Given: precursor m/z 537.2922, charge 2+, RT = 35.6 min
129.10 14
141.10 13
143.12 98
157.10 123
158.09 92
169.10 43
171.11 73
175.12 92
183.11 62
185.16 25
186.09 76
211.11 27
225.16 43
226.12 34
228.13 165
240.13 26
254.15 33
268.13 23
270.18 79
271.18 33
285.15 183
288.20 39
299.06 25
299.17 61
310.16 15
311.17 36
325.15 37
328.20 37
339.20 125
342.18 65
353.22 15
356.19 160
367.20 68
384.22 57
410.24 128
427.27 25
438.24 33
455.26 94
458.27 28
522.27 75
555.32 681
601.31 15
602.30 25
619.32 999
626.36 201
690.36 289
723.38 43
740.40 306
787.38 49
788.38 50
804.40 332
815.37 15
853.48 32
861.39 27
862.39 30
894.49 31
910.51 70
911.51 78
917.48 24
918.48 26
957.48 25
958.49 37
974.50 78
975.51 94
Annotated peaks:
619.32  y5
555.32  y5-CH4SO
804.40  y7
740.40  y7-CH4SO
690.36  y6
626.36  y6-CH4SO
285.15  GLN internal
228.13  LN internal
356.19  GLNA internal
157.10  b2
143.12  GL-CO internal
455.26  b5
975.51  y9 isotope
158.09  y1-NH3
175.12  y1
270.18  b3
911.51  y9-CH4SO isotope
974.50  y9
186.09  NA internal
522.27  y4
171.11  GL internal
910.51  y9-CH4SO
367.20  b4-NH3
299.17  LNA internal
384.22  b4
788.38  y7-NH3 isotope
787.38  y7-NH3
169.10  AP internal
288.20  y2
438.24  b5-NH3
853.48  y8-CH4SO
458.27  y4-CH4SO
918.48  y8 isotope
602.30  y5-NH3
957.48  y9-NH3
427.27  a5
917.48  y8
310.16  y5^2+
601.31  y5-H2O
129.10  a2
141.10  AP-CO internal
Suggested sequence: VGLNAPSM[Oxidation]LR, 99%
PTMs: oxidation on M8 | Precursor error: -0.1 ppm | Explained intensity: 84% | Bond coverage: 8 of 9 | Protein match: DDB1- and CUL4-associated factor 4-like protein 2 (DCAF4L2, Q8NA75) | Taxon: Homo sapiens | Neutral mass: 1072.570 Da

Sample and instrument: The sample was taken from Homo sapiens. The protease here was trypsin. MS2 fragmentation method: HCD.